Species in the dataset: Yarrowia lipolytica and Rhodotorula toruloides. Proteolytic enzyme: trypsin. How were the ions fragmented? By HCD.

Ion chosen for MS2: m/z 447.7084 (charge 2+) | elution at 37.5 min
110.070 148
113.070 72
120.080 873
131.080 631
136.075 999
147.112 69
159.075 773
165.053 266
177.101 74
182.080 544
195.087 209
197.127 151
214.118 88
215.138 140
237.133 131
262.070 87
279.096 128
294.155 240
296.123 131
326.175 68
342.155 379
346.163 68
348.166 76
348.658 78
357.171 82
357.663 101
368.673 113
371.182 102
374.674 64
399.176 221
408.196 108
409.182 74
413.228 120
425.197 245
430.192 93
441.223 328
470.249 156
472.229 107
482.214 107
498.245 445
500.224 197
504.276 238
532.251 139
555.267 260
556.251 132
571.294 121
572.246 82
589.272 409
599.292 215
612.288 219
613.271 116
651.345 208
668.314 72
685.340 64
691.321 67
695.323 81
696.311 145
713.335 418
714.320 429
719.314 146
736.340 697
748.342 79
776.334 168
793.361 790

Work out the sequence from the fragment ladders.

The precursor sits at m/z 447.7084 with charge 2+, so the neutral mass is 893.402 Da.

The y series is read from the C-terminus and starts from water plus a proton (19.018):
y1 182.080: +163.062 = Y
y2 296.123: +114.043 = N
y4 532.251: +236.128 = perhaps H + V (order unknown)
y5 589.272: +57.021 = G
y6 736.340: +147.068 = F
y7 793.361: +57.021 = G
Remainder from the last y ion to MH+: 101.05 = T

b ions: N-terminus first, starting mass one proton (1.007):
b2 159.075: +158.068 = perhaps A + S, or G + T (order unknown)
b? 500.224: +341.149 = perhaps C(+125.05) + L/I (order unknown)
b? 599.292: +99.068 = V
b? 713.335: +114.043 = N
From the final b ion to the whole peptide (MH+ minus water): 163.06 = Y

The complement of y 532.251 lies 137.06 from b 500.224: H

Calculated mass 893.403 Da; matched peptide TGFGHVNY.

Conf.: confident
Assigned peaks:
182.08	y_1
296.12	y_2
532.25	y_4
589.27	y_5
736.34	y_6
368.67	y_6(2+)
793.36	y_7
159.08	b_2
500.22	b_5
599.29	b_6
713.34	b_7
357.17	b_7(2+)
279.10	y_2-NH3
572.25	y_5-NH3
719.31	y_6-NH3
776.33	y_7-NH3
482.21	b_5-H2O
695.32	b_7-H2O
696.31	b_7-NH3
348.17	b_7-H2O(2+)
348.66	b_7-NH3(2+)
131.08	a_2
472.23	a_5
571.29	a_6
685.34	a_7
195.09	GH internal
214.12	VN internal
237.13	HV internal
294.16	GHV internal
342.16	FGH internal
399.18	GFGH internal
408.20	GHVN internal
441.22	FGHV internal
110.07	H immonium
120.08	F immonium
136.08	Y immonium